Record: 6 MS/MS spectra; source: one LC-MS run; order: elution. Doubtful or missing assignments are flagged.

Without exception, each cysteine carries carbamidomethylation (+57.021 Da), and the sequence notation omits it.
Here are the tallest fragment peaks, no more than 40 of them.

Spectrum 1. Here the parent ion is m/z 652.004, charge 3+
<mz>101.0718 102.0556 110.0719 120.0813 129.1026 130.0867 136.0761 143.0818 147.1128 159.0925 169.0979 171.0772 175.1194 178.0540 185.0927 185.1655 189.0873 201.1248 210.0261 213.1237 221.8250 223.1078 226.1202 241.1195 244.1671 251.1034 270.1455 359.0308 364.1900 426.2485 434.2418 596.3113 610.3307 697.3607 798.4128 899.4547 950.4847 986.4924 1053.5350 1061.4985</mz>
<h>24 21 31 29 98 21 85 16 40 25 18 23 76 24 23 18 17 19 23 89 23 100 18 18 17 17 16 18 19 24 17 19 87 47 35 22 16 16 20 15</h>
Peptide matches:
* TSVRQ[+0.9840]GLGPASTTSPSPGPR (prob. 0.80)
* TSVR[+0.9840]QGLGPASTTSPSPGPR (prob. 0.05)
* none of these (prob. 0.15)
The doubt is over which residue is modified.
Protein's organism: Homo sapiens
Observed mass: 1952.990 Da
Annotation for the first candidate:
171.08: b2-H2O
175.12: y1
189.09: b2
226.12: GPA internal
270.15: b3-H2O
426.25: y4
610.33: y6
697.36: y7
798.41: y8
899.45: y9
986.49: y10

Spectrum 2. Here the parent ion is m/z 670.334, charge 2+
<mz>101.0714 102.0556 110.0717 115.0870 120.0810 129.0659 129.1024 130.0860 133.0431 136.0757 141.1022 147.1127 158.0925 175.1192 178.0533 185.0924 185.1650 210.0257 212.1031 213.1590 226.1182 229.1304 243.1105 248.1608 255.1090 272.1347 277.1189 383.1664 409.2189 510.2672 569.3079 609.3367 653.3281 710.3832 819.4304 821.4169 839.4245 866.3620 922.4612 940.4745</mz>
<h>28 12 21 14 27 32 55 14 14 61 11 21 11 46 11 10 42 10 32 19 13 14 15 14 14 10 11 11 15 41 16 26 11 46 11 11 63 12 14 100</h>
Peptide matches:
* GANR[+0.9840]TETVTSFR (prob. 0.50)
* GAN[+0.9840]RTETVTSFR (prob. 0.45)
The doubt is over which residue is modified.
Protein's organism: Homo sapiens
Observed mass: 1338.653 Da
Annotation for the first candidate:
101.07: a2
102.06: imm. E
120.08: imm. F
129.07: b2
158.09: y1-NH3
175.12: y1
243.11: b3
272.13: NR[+0.9840] internal
383.17: b4-NH3
409.22: y3
510.27: y4
609.34: y5
710.38: y6
821.42: y7-H2O
839.42: y7
922.46: y8-H2O
940.47: y8

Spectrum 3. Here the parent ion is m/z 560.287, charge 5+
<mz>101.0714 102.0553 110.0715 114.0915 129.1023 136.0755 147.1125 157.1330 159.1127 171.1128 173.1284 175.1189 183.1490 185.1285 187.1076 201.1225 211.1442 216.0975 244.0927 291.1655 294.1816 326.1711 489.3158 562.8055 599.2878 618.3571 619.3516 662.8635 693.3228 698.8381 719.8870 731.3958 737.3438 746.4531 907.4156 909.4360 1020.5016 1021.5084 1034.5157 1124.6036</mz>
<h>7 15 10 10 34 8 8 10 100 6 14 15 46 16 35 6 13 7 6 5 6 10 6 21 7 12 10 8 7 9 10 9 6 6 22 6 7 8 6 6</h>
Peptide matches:
* SVVSLKNEEENENSISQYKESVKR as its M+1 isotope (prob. 0.90)
Calculated monoisotopic mass: 2795.3937 Da
Protein's organism: Homo sapiens
Observed mass: 2796.399 Da (M+1 peak)
Annotation:
101.07: imm. Q
102.06: imm. E
136.08: imm. Y
159.11: a2
173.13: SL-CO internal
175.12: y1
187.11: b2
201.12: SL internal
216.10: SQ internal
244.09: NE internal
489.32: y4
562.81: y9²⁺
618.36: y5
619.35: y10²⁺
662.86: y11²⁺
719.89: y12²⁺
746.45: y6
1124.60: y9

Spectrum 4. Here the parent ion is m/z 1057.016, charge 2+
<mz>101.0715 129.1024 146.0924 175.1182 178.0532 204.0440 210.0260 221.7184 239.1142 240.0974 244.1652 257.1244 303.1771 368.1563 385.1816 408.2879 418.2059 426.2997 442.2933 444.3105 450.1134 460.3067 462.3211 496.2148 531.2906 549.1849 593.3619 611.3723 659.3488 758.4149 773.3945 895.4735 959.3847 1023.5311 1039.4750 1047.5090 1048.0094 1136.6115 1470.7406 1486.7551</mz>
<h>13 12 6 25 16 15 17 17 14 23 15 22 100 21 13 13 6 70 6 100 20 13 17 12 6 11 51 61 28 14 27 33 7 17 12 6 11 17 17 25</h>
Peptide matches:
* QQQQEGNYLQHVQLDQR as its M+1 isotope (prob. 0.90)
Calculated monoisotopic mass: 2111.0144 Da
Protein's organism: Homo sapiens
Observed mass: 2112.017 Da (M+1 peak)
Annotation:
101.07: a1
175.12: y1
239.11: b2-H2O
240.10: b2-NH3
257.12: b2
303.18: y2
368.16: b3-NH3
385.18: b3
418.21: y3
496.21: b4-NH3
531.29: y4
659.35: y5
758.41: y6
895.47: y7
959.38: b8-NH3
1023.53: y8
1047.51: precursor-H2O²⁺
1048.01: precursor-NH3²⁺
1136.61: y9
1470.74: y12

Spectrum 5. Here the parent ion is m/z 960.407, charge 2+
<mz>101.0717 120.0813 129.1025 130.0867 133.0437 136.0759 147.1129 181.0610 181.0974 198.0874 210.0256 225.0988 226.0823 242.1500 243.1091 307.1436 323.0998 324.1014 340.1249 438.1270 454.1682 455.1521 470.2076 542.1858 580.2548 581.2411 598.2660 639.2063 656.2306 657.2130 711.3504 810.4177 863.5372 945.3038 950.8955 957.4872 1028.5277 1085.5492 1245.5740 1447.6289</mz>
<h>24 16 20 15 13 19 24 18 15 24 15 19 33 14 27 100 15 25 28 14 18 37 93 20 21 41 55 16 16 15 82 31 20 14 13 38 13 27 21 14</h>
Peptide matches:
* QNNDSDCGAFVLQYCK as its M+1 isotope (prob. 0.90)
Calculated monoisotopic mass: 1917.7985 Da
Protein's organism: Homo sapiens
Observed mass: 1918.799 Da (M+1 peak)
Annotation:
101.07: a1
120.08: imm. F
129.10: y1-H2O
130.09: y1-NH3
133.04: imm. C(cam)
136.08: imm. Y
147.11: y1
225.10: b2-H2O
226.08: b2-NH3
242.15: LQ internal
243.11: b2
307.14: y2
324.10: YC internal
340.12: b3-NH3
454.17: b4-H2O
455.15: b4-NH3
470.21: y3
542.19: b5-NH3
580.25: y4-H2O
581.24: y4-NH3
598.27: y4
656.23: b6-H2O
657.21: b6-NH3
711.35: y5
810.42: y6
945.30: b9-NH3
950.90: precursor-H2O²⁺
957.49: y7
1028.53: y8
1085.55: y9
1245.57: y10
1447.63: y12

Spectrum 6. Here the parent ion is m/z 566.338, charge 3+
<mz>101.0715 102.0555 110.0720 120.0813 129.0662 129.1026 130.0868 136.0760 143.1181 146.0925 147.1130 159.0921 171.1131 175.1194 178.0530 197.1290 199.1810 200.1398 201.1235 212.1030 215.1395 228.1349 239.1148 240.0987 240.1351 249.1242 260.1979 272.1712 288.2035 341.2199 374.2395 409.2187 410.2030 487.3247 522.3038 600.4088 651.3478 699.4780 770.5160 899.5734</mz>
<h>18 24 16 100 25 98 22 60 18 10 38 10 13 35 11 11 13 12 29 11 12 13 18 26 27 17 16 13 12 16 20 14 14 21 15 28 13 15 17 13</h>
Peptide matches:
* QQLGIEKEAVLLNLK as its M+1 isotope (prob. 0.90)
Calculated monoisotopic mass: 1694.9931 Da
Protein's organism: Homo sapiens
Observed mass: 1695.992 Da (M+1 peak)
Annotation:
101.07: a1
102.06: imm. E
129.10: y1-H2O
130.09: y1-NH3
147.11: y1
239.11: b2-H2O
240.10: b2-NH3
260.20: y2
341.22: LLN internal
374.24: y3
409.22: b4-H2O
410.20: b4-NH3
487.32: y4
522.30: b5-H2O
600.41: y5
651.35: b6-H2O
699.48: y6
770.52: y7

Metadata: The sample was prepared from Homo sapiens. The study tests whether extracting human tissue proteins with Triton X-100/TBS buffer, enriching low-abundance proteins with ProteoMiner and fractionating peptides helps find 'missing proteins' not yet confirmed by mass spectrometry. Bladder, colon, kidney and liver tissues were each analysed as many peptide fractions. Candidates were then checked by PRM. The sample: material: colon tissue; method: LC-MS/MS, Q Exactive HF. Enzymatic digestion was performed using trypsin. Spectra were acquired by HCD fragmentation.